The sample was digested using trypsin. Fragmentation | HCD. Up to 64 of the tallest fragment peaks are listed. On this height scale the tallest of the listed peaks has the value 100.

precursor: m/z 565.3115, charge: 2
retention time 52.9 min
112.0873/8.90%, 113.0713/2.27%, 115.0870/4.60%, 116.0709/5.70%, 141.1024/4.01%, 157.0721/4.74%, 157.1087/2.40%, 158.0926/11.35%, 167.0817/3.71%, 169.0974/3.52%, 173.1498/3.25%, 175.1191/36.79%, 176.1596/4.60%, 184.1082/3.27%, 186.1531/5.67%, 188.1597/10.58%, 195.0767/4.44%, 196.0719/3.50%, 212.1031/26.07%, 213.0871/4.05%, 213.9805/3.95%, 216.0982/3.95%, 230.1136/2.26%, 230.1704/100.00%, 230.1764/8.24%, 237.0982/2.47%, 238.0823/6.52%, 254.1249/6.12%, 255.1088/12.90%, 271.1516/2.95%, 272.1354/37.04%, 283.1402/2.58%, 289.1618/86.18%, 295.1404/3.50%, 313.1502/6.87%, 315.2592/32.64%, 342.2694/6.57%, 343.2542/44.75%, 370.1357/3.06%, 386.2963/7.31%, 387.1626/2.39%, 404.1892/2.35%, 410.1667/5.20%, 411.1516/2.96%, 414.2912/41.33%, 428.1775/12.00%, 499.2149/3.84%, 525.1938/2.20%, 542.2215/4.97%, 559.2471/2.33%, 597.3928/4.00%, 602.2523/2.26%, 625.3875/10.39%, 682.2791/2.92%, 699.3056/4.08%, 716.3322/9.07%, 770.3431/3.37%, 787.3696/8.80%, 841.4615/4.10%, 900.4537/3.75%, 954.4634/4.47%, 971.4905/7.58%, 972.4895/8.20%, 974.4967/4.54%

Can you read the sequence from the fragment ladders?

At charge 2+, a precursor m/z of 565.3115 gives a neutral mass of 1128.608 Da.

y ladder from the C-terminus, baseline water + proton = 19.018:
y1 175.1191: +156.1013 = R
y2 289.1618: +114.0427 = N
y3 404.1892: +115.0274 = D
y 716.3322: +312.1430 = an unassigned stretch
y 787.3696: +71.0374 = A
MH+ minus the last y ion: 342.25 = L/I with the terminal +229.16

For the b series, read from the N-terminus and start from a proton (1.007):
b1 343.2542: +342.2469 = L/I with the terminal +229.16
b2 414.2912: +71.0370 = A
b4 625.3875: +211.0963 = a gap (could be N + P, in either order)
b6 841.4615: +216.0740 = a gap (could be D + T, or E + S, in either order)
Last b -> MH+ - H2O (whole peptide): 270.14 = a gap (could be N + R, in either order)

b 625.3875 plus y 404.1892 differs from the neutral mass plus two protons by 101.05 = T

Combined: (tmt)-LA(211.0963 Da)TDNR. These steps give only the mass of each gap. Any L could be I.

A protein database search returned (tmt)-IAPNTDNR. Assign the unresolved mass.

PN weighs 211.096, for the gap of 211.0963.
The whole peptide comes to 1128.609 Da, against 1128.608 measured.

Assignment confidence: secure, 99%
Matched peaks:
175.12  y1
289.16  y2
404.19  y3
716.33  y6
787.37  y7
343.25  b1
414.29  b2
625.39  b4
841.46  b6
157.11  y1-H2O
158.09  y1-NH3
271.15  y2-H2O
272.14  y2-NH3
387.16  y3-NH3
602.25  y5-NH3
699.31  y6-NH3
770.34  y7-NH3
315.26  a1
386.30  a2
597.39  a4
141.10  AP-CO internal
169.10  AP internal
184.11  PN-CO internal
212.10  PN internal
216.10  NT internal
283.14  APN internal
295.14  PNT-H2O internal
313.15  PNT internal
428.18  PNTD internal
542.22  PNTDN internal
112.09  R-NH3 immonium
230.17  cleaved tag